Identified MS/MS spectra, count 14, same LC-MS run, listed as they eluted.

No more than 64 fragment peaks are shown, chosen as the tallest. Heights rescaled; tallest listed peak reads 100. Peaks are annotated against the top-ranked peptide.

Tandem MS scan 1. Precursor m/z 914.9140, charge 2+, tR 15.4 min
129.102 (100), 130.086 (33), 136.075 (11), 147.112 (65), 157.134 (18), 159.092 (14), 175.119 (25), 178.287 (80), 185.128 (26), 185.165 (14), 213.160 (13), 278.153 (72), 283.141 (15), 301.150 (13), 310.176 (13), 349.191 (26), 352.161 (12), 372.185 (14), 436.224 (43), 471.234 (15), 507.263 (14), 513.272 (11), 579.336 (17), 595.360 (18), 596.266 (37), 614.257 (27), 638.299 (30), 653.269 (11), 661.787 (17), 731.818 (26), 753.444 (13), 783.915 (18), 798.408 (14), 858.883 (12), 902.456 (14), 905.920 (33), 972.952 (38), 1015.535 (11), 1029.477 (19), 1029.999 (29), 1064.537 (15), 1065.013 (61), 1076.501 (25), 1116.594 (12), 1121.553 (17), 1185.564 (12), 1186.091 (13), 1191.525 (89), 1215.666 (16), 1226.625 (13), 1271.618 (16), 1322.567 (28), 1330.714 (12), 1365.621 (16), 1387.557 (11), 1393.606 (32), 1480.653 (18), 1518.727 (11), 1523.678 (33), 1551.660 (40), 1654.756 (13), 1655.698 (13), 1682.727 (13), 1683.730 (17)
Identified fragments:
m/z 147.112: y1 +K
m/z 278.153: y2 +M
m/z 349.191: y3 +A
m/z 436.224: y4 +S
m/z 507.263: y5 +A
m/z 638.299: y6 +M
m/z 185.128: b2 +LA
m/z 513.272: b5 +EQA
m/z 798.408: b7 +ER
m/z 1076.501: b9 +YD
m/z 1191.525: b10 +D
m/z 596.266: b10^2
m/z 1322.567: b11 +M
m/z 661.787: b11^2
m/z 1393.606: b12 +A
m/z 1480.653: b13 +S
m/z 1551.660: b14 +A
m/z 1682.727: b15 +M
m/z 129.102: y1-H2O
m/z 130.086: y1-NH3
m/z 653.269: b11-NH3^2
m/z 731.818: b13-H2O^2
m/z 157.134: a2
m/z 1523.678: a14
m/z 136.075: imm Y
m/z 1683.730: b15 M+1
Sequences that fit:
1) LAEQAERYDDMASAMK (0.99)

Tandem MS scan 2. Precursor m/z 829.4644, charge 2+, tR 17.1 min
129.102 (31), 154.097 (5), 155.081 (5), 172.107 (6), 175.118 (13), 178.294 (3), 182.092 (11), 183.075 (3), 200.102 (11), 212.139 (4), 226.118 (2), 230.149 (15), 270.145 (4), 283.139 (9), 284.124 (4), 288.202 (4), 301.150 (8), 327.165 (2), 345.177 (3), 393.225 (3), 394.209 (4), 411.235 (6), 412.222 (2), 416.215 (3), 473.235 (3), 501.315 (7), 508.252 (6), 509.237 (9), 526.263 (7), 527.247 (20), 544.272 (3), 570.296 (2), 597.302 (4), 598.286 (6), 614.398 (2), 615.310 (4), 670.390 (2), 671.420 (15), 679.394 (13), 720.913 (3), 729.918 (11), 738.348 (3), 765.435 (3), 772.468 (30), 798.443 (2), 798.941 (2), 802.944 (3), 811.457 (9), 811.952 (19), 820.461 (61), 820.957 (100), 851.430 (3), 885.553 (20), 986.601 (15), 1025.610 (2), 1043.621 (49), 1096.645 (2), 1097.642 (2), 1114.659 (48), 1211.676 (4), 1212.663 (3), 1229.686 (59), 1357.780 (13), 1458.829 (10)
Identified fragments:
m/z 175.118: y1 +R
m/z 288.202: y2 +L
m/z 501.315: y4 +NV
m/z 614.398: y5 +L
m/z 671.420: y6 +G
m/z 772.468: y7 +T
m/z 885.553: y8 +I
m/z 986.601: y9 +T
m/z 1043.621: y10 +G
m/z 1114.659: y11 +A
m/z 1229.686: y12 +D
m/z 1357.780: y13 +K
m/z 679.394: y13^2
m/z 1458.829: y14 +T
m/z 729.918: y14^2
m/z 765.435: y15^2 +A
m/z 200.102: b2 +QA
m/z 301.150: b3 +T
m/z 544.272: b5 +KD
m/z 615.310: b6 +A
m/z 1025.610: y10-H2O
m/z 1096.645: y11-H2O
m/z 1211.676: y12-H2O
m/z 1212.663: y12-NH3
m/z 670.390: y13-H2O^2
m/z 720.913: y14-H2O^2
m/z 182.092: b2-H2O
m/z 183.075: b2-NH3
m/z 283.139: b3-H2O
m/z 284.124: b3-NH3
m/z 411.235: b4-H2O
m/z 412.222: b4-NH3
m/z 526.263: b5-H2O
m/z 527.247: b5-NH3
m/z 597.302: b6-H2O
m/z 598.286: b6-NH3
m/z 172.107: a2
m/z 820.461: p-H2O^2
m/z 820.957: p-NH3^2
m/z 212.139: internal TK-H2O
m/z 230.149: internal TK
m/z 327.165: internal TKD-H2O
m/z 345.177: internal TKD
m/z 416.215: internal ATKD
m/z 1097.642: y11-H2O M+1
Sequences that fit:
1) QATKDAGTITGLNVLR (0.99)

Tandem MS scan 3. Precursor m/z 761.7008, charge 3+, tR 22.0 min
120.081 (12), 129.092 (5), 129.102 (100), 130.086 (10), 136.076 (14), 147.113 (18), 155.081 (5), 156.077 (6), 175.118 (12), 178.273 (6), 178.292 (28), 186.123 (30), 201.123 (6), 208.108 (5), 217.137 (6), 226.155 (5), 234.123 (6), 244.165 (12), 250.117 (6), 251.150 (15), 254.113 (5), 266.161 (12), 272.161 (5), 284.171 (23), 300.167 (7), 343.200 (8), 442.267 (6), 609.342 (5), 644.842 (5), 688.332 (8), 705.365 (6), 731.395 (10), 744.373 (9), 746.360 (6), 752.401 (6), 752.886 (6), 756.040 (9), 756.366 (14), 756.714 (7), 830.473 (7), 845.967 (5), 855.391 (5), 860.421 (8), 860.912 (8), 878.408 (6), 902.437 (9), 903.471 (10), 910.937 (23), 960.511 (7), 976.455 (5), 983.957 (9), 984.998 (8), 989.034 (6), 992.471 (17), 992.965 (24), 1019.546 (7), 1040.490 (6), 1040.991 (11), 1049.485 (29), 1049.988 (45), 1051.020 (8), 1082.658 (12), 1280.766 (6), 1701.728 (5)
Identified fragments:
m/z 147.113: y1 +K
m/z 284.171: y2 +H
m/z 688.332: y5 +C(cam)ML
m/z 609.342: y9^2
m/z 860.421: y13^2
m/z 910.937: y14^2 +T
m/z 992.471: y15^2 +Y
m/z 1049.485: y16^2 +N
m/z 186.123: b2 +GK
m/z 300.167: b3 +N
m/z 878.408: b14^2
m/z 129.102: y1-H2O
m/z 130.086: y1-NH3
m/z 266.161: y2-H2O
m/z 902.437: y14-NH3^2
m/z 983.957: y15-NH3^2
m/z 1040.490: y16-H2O^2
m/z 1040.991: y16-NH3^2
m/z 120.081: imm F
m/z 136.076: imm Y
m/z 992.965: y15^2 M+1
m/z 1049.988: y16^2 M+1
Sequences that fit:
1) GKNYTEEEDRFLIC(cam)MLHK (0.99)

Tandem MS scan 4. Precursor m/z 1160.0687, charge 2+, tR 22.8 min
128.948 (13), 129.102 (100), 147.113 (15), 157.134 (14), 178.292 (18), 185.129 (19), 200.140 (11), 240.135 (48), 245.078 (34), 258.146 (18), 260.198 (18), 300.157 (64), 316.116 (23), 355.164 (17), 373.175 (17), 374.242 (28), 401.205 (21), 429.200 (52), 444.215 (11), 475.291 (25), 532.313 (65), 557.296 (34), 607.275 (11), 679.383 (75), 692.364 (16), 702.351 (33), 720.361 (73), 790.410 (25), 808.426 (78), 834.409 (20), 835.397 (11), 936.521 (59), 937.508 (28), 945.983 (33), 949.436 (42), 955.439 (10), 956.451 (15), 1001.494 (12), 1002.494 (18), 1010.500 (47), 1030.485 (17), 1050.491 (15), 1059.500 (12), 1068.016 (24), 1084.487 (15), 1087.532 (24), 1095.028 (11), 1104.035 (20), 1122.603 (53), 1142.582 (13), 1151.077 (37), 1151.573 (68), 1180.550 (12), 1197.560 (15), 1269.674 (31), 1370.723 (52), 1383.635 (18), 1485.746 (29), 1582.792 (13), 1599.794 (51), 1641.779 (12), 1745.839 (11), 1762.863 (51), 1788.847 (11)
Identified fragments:
m/z 147.113: y1 +K
m/z 260.198: y2 +I
m/z 374.242: y3 +N
m/z 475.291: y4 +T
m/z 532.313: y5 +G
m/z 679.383: y6 +F
m/z 808.426: y7 +E
m/z 936.521: y8 +K
m/z 1122.603: y9 +W
m/z 1269.674: y10 +F
m/z 1370.723: y11 +T
m/z 1485.746: y12 +D
m/z 1599.794: y13 +N
m/z 1762.863: y14 +Y
m/z 945.983: y15^2 +K
m/z 1010.500: y16^2 +E
m/z 1068.016: y17^2 +D
m/z 185.129: b2 +IA
m/z 300.157: b3 +D
m/z 429.200: b4 +E
m/z 557.296: b5 +K
m/z 720.361: b6 +Y
m/z 834.409: b7 +N
m/z 949.436: b8 +D
m/z 1050.491: b9 +T
m/z 1197.560: b10 +F
m/z 1383.635: b11 +W
m/z 1030.485: b17^2
m/z 129.102: y1-H2O
m/z 790.410: y7-H2O
m/z 1745.839: y14-NH3
m/z 1001.494: y16-H2O^2
m/z 1059.500: y17-NH3^2
m/z 1095.028: y18-NH3^2
m/z 702.351: b6-H2O
m/z 157.134: a2
m/z 401.205: a4
m/z 692.364: a6
m/z 1151.077: p-H2O^2
m/z 1151.573: p-NH3^2
m/z 240.135: internal EK-H2O
m/z 245.078: internal DE
m/z 258.146: internal EK
m/z 316.116: internal ADE
m/z 355.164: internal DEK-H2O
m/z 373.175: internal DEK
m/z 444.215: internal ADEK
Sequences that fit:
1) IADEKYNDTFWKEFGTNIK (0.99)

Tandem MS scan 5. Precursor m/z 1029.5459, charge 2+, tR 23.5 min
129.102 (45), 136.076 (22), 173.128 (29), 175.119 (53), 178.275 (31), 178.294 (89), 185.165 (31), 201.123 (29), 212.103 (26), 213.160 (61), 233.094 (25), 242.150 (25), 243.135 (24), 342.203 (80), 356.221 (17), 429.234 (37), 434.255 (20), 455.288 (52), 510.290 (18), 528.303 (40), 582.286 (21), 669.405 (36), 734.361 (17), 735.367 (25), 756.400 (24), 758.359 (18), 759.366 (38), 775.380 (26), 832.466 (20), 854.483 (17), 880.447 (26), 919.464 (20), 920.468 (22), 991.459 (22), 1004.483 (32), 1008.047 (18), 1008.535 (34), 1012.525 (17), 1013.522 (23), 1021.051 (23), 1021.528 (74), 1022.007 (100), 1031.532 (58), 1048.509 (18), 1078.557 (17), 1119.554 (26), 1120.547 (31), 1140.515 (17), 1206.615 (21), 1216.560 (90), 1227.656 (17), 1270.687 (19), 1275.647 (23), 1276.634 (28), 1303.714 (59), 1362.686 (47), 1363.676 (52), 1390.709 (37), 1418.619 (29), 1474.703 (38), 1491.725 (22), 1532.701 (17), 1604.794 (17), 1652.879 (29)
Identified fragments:
m/z 919.464: y9
m/z 1048.509: y10 +E
m/z 1119.554: y11 +A
m/z 1275.647: y13 +GV
m/z 1362.686: y14 +S
m/z 213.160: b2 +VL
m/z 342.203: b3 +E
m/z 455.288: b4 +L
m/z 129.102: y1-H2O
m/z 185.165: a2
m/z 1021.051: p-NH3^2
m/z 920.468: y9 M+1
Sequences that fit:
1) VLELIQSGVAEGAKLEC(cam)GGK (0.90)
Looks chimeric with: AGLAGTREPQFVYPNILGR/2 at m/z 1030.05, with y1 175.119, b3 242.150, y6 669.405, b8 756.400, y7 832.466, b12 1227.656, y11 1303.714, b13 1390.709

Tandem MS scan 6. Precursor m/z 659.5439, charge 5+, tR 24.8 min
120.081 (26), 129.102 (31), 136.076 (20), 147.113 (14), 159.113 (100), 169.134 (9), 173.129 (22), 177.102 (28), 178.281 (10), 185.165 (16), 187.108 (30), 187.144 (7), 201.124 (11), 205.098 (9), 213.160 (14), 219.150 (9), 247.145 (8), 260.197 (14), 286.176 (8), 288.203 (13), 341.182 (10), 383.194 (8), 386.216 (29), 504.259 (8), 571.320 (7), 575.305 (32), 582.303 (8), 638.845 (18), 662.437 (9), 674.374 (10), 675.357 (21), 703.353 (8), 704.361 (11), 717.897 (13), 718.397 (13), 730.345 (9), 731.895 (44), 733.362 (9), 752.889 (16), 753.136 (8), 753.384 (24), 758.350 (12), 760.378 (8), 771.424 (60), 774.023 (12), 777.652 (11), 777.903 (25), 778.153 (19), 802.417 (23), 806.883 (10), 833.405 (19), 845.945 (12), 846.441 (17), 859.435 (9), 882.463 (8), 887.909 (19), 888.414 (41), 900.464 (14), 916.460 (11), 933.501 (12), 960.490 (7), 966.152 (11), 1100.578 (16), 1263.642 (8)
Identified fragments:
m/z 147.113: y1 +K
m/z 260.197: y2 +L
m/z 504.259: y4 +DE
m/z 575.305: y5 +A
m/z 674.374: y6 +V
m/z 771.424: y7 +P
m/z 386.216: y7^2
m/z 900.464: y8 +E
m/z 1100.578: y10 +SL
m/z 1263.642: y11 +Y
m/z 802.417: y14^2 +PDK
m/z 916.460: y16^2 +PM
m/z 187.108: b2 +SV
m/z 286.176: b3 +V
m/z 675.357: b13^2
m/z 731.895: b14^2 +I
m/z 845.945: b16^2 +PM
m/z 129.102: y1-H2O
m/z 882.463: y8-H2O
m/z 159.113: a2
m/z 173.129: internal SL-CO
m/z 185.165: internal VL-CO
m/z 201.124: internal SL
m/z 213.160: internal VL
m/z 341.182: internal PDK
m/z 383.194: internal PDGI
m/z 704.361: internal PDKYSL
m/z 136.076: imm Y
m/z 846.441: b16^2 M+1
Sequences that fit:
1) SVVLMSHLGRPDGIPMPDKYSLEPVADELK (0.90)

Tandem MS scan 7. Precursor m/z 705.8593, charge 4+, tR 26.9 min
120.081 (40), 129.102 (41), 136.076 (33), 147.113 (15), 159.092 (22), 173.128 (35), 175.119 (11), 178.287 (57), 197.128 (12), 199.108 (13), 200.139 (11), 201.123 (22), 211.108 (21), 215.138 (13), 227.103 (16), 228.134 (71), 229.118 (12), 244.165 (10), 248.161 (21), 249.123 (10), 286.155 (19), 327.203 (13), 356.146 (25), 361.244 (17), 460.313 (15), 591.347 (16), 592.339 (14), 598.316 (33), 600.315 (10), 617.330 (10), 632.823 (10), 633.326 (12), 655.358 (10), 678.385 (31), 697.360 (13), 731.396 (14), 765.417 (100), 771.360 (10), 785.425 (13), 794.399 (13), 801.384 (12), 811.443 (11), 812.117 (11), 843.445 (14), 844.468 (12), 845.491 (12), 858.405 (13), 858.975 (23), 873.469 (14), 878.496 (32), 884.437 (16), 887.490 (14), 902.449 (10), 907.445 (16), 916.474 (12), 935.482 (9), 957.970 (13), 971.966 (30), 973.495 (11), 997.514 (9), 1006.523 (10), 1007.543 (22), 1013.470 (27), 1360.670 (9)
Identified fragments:
m/z 147.113: y1 +K
m/z 248.161: y2 +T
m/z 361.244: y3 +L
m/z 460.313: y4 +V
m/z 678.385: y6 +SM
m/z 765.417: y7 +S
m/z 878.496: y8 +I
m/z 1007.543: y9 +E
m/z 228.134: b2 +VQ
m/z 327.203: b3 +V
m/z 794.399: b13^2
m/z 907.445: b15^2 +PE
m/z 971.966: b16^2 +E
m/z 129.102: y1-H2O
m/z 935.482: y16-H2O^2
m/z 211.108: b2-NH3
m/z 200.139: a2
m/z 173.128: internal IS-CO
m/z 197.128: internal LT-H2O
m/z 199.108: internal PE-CO
m/z 201.123: internal IS
m/z 215.138: internal LT
m/z 227.103: internal PE
m/z 229.118: internal VE
m/z 249.123: internal TF
m/z 356.146: internal PEE
m/z 120.081: imm F
m/z 136.076: imm Y
Sequences that fit:
1) VQVEYKGEMKTFFPEEISSMVLTK (0.99)

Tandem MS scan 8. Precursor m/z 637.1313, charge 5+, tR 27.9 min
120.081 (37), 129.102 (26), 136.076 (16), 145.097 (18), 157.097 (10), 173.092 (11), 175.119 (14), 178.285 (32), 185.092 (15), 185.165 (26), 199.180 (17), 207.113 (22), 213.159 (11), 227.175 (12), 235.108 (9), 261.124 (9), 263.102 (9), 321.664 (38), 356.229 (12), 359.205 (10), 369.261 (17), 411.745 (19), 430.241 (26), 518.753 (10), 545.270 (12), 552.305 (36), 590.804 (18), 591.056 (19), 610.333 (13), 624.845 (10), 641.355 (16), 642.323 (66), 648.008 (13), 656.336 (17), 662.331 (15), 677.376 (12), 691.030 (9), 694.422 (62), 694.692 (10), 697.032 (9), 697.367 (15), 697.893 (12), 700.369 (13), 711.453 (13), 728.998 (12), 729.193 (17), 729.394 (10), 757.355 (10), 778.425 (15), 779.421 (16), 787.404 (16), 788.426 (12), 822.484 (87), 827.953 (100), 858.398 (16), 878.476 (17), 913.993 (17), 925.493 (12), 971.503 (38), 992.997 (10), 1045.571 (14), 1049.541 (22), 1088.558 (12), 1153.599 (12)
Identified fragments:
m/z 175.119: y1 +R
m/z 359.205: y3 +PS
m/z 430.241: y4 +A
m/z 545.270: y5 +D
m/z 642.323: y6 +P
m/z 321.664: y6^2
m/z 757.355: y7 +D
m/z 858.398: y8 +T
m/z 518.753: b9^2
m/z 992.997: b18^2
m/z 662.331: b18^3
m/z 1049.541: b19^2 +L
m/z 207.113: y4-NH3^2
m/z 779.421: y14-NH3^2
m/z 136.076: imm Y
Sequences that fit:
1) HRPGSISWDGLDTGKLYTLILTDPDAPSR (0.90)
Looks chimeric with: VIRPLDQPSSFDATPYIKDLFTC(cam)TIKR/5 at m/z 637.14, with b2 213.159, b3 369.261, y5 677.376, b6 694.422, y6 778.425, b7 822.484, y7 925.493, y9 1153.599

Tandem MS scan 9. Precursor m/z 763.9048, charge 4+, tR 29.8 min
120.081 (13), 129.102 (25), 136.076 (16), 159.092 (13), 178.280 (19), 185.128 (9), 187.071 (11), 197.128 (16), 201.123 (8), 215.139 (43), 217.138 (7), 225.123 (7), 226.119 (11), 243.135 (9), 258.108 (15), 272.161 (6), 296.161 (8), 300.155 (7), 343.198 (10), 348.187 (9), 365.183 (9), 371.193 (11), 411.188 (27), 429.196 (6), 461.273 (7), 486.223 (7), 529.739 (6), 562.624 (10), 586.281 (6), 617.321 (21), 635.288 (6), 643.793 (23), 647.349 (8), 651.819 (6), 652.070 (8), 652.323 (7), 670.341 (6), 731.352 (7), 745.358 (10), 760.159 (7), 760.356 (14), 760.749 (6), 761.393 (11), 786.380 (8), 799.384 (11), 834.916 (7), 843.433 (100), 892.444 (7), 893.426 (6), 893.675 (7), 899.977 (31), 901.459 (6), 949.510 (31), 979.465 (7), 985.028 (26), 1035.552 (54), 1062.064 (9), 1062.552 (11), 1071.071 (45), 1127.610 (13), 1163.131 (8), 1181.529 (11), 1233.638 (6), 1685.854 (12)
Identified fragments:
m/z 1685.854: y13
m/z 843.433: y13^2
m/z 562.624: y13^3
m/z 899.977: y14^2 +I
m/z 949.510: y15^2 +V
m/z 985.028: y16^2 +A
m/z 1035.552: y17^2 +T
m/z 1071.071: y18^2 +A
m/z 1127.610: y19^2 +L
m/z 1163.131: y20^2 +A
m/z 243.135: b2 +EI
m/z 429.196: b4 +AD
m/z 799.384: b8
m/z 129.102: y1-H2O
m/z 834.916: y13-NH3^2
m/z 1062.064: y18-H2O^2
m/z 1062.552: y18-NH3^2
m/z 225.123: b2-H2O
m/z 296.161: b3-H2O
m/z 411.188: b4-H2O
m/z 215.139: a2
m/z 185.128: internal IA
m/z 187.071: internal AD
m/z 226.119: internal PQ
m/z 258.108: internal EQ
m/z 272.161: internal TAV
m/z 300.155: internal IAD
m/z 343.198: internal ATAV
m/z 371.193: internal LGEA
m/z 159.092: imm W
Sequences that fit:
1) EIADLGEALATAVIPQWQKDEQRETLK (0.90)

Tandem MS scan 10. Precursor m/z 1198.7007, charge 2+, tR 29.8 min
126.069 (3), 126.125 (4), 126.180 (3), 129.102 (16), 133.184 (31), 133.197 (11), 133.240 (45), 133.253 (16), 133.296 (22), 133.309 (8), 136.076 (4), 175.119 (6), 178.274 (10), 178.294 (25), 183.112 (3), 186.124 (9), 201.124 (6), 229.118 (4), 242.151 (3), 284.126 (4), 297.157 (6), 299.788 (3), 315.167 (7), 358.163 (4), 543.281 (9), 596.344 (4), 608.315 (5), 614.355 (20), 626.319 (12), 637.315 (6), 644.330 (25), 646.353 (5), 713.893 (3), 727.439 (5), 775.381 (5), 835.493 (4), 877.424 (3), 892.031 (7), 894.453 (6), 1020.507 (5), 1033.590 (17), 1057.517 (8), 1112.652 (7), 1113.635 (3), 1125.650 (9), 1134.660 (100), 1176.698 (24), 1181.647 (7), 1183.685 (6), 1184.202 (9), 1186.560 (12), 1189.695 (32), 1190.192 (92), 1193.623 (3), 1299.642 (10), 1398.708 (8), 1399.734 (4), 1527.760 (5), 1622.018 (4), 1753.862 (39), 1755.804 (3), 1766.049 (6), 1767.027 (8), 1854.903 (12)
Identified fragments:
m/z 614.355: y6
m/z 727.439: y7 +L
m/z 1622.018: y15
m/z 646.353: b6
m/z 835.493: b15^2
m/z 892.031: b16^2 +L
m/z 1033.590: b19^2 +PGE
m/z 1125.650: b21^2 +LA
m/z 129.102: y1-H2O
m/z 201.124: y2-NH3
m/z 596.344: y6-H2O
m/z 713.893: b13-NH3^2
m/z 1189.695: p-H2O^2
m/z 1190.192: p-NH3^2
m/z 284.126: internal PGE
Sequences that fit:
1) STITSREIQTAVRLLLPGELAK (0.90)

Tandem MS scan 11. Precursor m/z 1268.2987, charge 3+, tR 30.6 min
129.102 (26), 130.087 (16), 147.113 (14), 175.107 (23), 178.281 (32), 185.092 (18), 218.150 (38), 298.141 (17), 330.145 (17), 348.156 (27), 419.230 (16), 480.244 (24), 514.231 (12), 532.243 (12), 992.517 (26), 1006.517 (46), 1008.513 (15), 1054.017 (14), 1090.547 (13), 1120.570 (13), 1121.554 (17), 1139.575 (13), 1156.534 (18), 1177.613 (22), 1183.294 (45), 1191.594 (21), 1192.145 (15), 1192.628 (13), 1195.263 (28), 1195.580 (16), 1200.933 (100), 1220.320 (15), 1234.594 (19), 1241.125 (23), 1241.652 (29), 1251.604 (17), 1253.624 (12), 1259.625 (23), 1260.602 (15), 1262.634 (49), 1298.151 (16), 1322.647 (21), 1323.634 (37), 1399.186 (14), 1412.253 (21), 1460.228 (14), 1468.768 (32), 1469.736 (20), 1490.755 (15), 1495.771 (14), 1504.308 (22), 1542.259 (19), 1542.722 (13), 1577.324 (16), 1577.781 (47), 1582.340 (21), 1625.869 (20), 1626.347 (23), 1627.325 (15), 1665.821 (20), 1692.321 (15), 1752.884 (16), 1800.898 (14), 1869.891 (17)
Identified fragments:
m/z 147.113: y1 +K
m/z 218.150: y2 +A
m/z 480.244: y4 +FD
m/z 992.517: y9
m/z 1665.821: y15
m/z 1542.259: y28^2
m/z 1577.781: y29^2 +A
m/z 1627.325: y30^2 +V
m/z 1800.898: y33^2 +PSY
m/z 1200.933: y33^3
m/z 1752.884: b16
m/z 129.102: y1-H2O
m/z 130.087: y1-NH3
m/z 1460.228: y27-NH3^2
m/z 185.092: b2-H2O
m/z 532.243: b5-H2O
m/z 175.107: a2
m/z 1262.634: p-NH3^3
m/z 330.145: internal PSY-H2O
m/z 348.156: internal PSY
m/z 419.230: internal VAFT
Sequences that fit:
1) TTPSYVAFTDTERLIGDAAKNQVAM(ox)NPTNTVFDAK (0.90)

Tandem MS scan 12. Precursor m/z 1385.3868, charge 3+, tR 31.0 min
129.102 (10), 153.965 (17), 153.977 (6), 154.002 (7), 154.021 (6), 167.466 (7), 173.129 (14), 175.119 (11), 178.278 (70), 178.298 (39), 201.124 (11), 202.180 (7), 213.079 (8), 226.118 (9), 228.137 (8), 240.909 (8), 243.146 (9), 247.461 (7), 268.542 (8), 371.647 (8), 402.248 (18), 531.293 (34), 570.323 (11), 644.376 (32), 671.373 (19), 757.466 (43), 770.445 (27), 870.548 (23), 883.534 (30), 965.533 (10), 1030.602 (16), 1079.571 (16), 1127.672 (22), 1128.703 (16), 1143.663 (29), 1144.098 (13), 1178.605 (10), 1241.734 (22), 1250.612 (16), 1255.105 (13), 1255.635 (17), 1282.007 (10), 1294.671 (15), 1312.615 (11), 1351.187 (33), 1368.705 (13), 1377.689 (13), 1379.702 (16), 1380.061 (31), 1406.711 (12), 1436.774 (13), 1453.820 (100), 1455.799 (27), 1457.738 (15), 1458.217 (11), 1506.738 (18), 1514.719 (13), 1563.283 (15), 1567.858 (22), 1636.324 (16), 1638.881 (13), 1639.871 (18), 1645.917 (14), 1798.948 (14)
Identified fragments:
m/z 175.119: y1 +R
m/z 402.248: y3 +NL
m/z 531.293: y4 +E
m/z 644.376: y5 +L
m/z 757.466: y6 +L
m/z 870.548: y7 +I
m/z 1127.672: y10 +GSI
m/z 1241.734: y11 +N
m/z 1453.820: y13 +PD
m/z 1567.858: y14 +N
m/z 1638.881: y15 +A
m/z 1798.948: y16 +C(cam)
m/z 1255.105: y23^2
m/z 1636.324: y29^2
m/z 201.124: b2 +SL
m/z 671.373: b6
m/z 770.445: b7 +V
m/z 883.534: b8 +I
m/z 1030.602: b9 +F
m/z 1143.663: b10 +L
m/z 1645.917: b14
m/z 1178.605: b21^2
m/z 1351.187: b24^2 +C(cam)AN
m/z 1436.774: y13-NH3
m/z 173.129: a2
m/z 1379.702: p-NH3^3
m/z 228.137: internal LN
m/z 243.146: internal NK
m/z 1639.871: y15 M+1
Sequences that fit:
1) SLLNKDVIFLKDC(cam)VGPEVEQAC(cam)ANPDNGSIILLENLR (0.99)

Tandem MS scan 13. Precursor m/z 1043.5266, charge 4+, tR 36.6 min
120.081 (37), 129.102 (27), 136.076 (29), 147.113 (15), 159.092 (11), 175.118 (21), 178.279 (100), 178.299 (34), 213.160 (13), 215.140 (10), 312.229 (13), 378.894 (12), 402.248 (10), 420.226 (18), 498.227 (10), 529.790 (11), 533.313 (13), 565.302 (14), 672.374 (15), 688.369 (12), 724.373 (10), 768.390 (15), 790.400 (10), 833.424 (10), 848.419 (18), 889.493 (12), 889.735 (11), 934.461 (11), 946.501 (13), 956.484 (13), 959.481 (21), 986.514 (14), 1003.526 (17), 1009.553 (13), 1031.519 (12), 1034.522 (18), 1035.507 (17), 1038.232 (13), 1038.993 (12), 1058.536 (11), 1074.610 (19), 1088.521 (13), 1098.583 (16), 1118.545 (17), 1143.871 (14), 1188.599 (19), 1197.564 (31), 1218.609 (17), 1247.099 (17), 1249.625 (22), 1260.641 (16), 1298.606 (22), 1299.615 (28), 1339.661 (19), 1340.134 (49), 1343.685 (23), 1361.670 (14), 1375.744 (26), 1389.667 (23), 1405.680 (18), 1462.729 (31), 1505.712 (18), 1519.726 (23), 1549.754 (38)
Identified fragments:
m/z 147.113: y1 +K
m/z 420.226: y3 +SW
m/z 533.313: y4 +L
m/z 889.493: y7 +NEI
m/z 1260.641: y10 +EEI
m/z 1361.670: y11 +T
m/z 1462.729: y12 +T
m/z 848.419: b9
m/z 529.790: b11^2 +PI
m/z 565.302: b12^2 +A
m/z 672.374: b14^2 +LT
m/z 1188.599: b25^2
m/z 1405.680: b29^2
m/z 129.102: y1-H2O
m/z 1343.685: y11-H2O
m/z 120.081: imm F
m/z 159.092: imm W
Sequences that fit:
1) TPVHSAAPSPIALTPGKEGSAMFAGFEGTTEEINEILSWK (0.90)

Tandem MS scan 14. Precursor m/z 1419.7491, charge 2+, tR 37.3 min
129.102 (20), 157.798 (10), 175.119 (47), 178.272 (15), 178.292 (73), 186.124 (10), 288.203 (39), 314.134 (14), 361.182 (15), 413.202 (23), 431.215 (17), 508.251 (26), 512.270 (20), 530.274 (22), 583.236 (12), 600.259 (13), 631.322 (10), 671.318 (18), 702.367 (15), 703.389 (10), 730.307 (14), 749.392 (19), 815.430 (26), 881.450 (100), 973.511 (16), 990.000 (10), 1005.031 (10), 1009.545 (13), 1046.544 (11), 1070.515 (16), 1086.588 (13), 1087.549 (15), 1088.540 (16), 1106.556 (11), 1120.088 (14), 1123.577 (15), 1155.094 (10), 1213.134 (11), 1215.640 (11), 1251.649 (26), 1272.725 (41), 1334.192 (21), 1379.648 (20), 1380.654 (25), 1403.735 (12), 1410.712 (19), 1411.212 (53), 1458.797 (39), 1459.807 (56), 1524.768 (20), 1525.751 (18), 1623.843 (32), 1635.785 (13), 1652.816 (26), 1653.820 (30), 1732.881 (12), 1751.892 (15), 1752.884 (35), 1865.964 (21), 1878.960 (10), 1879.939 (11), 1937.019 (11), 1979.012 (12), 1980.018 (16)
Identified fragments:
m/z 175.119: y1 +R
m/z 749.392: y7
m/z 1272.725: y12
m/z 1623.843: y15 +YGM
m/z 1752.884: y16 +E
m/z 1865.964: y17 +L
m/z 1937.019: y18 +A
m/z 1155.094: y22^2
m/z 530.274: b5
m/z 631.322: b6 +T
m/z 702.367: b7 +A
m/z 815.430: b8 +I
m/z 973.511: b10 +SA
m/z 1086.588: b11 +L
m/z 1215.640: b12 +E
m/z 512.270: b5-H2O
m/z 1411.212: p-NH3^2
Sequences that fit:
1) GTGKWTAISALEYGMPVTLIGEAVFAR (0.90)

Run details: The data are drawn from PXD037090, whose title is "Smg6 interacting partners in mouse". Sample species: Mus musculus. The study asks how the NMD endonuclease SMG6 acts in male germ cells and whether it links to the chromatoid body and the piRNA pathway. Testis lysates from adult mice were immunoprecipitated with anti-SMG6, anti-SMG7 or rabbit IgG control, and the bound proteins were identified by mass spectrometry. Recorded for this sample: material: chromatoid body from testis; genotype: control (Smg6 floxed, Ngn3-Cre negative); extract: DDX4 immunoprecipitation (chromatoid body isolation). Protease for the digest: trypsin. Precursors were fragmented using HCD; instrument: LTQ Orbitrap Elite.